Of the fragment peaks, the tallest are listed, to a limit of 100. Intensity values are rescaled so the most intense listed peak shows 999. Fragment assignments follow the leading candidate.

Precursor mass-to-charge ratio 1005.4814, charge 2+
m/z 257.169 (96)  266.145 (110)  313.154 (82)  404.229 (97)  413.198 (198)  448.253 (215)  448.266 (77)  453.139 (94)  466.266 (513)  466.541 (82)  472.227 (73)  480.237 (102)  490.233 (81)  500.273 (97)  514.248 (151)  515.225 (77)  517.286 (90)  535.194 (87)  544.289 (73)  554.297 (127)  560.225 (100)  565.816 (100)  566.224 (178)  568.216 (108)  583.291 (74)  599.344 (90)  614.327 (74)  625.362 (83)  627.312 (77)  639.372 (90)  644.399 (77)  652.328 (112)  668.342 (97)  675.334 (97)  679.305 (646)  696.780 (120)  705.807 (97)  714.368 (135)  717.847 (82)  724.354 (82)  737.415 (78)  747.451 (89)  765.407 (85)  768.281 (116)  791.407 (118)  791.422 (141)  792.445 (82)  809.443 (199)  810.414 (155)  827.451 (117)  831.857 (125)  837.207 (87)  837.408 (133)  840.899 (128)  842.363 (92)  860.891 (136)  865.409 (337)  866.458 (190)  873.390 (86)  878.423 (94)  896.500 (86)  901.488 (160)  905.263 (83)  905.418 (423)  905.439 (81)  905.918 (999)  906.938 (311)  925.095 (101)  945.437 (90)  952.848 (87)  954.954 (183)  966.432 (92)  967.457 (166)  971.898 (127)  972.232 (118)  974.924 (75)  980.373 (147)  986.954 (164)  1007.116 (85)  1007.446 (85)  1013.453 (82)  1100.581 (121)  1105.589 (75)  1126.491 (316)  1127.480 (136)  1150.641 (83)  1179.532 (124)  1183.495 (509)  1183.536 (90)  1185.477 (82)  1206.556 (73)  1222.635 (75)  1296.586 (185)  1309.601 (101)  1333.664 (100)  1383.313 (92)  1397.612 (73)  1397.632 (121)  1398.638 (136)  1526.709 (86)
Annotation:
466.266  b5-18
514.248  internal PSVET
566.224  y4
679.305  y5
714.368  b7
809.443  b8-18
827.451  b8
865.409  y7
866.458  b9-18
905.418  y16(2+)
1126.491  y9
1183.495  y10
1296.586  y11
1397.632  y12
1398.638  y12+i
1526.709  y13
Peptide candidates:
1. SLPSVETLGC(+57.02)TSVIC(+57.02)SD(+57.02)K [moderate, 70%]
Measured neutral mass: 2008.948 Da

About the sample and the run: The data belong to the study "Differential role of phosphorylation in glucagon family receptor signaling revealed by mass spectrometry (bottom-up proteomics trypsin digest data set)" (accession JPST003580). Derived from Homo sapiens. The sample: strain: FreeStyle 293-F; material: cells; treatment: glucagon (1-29); dose: 1 µM; time: 10 min. Digested with trypsin.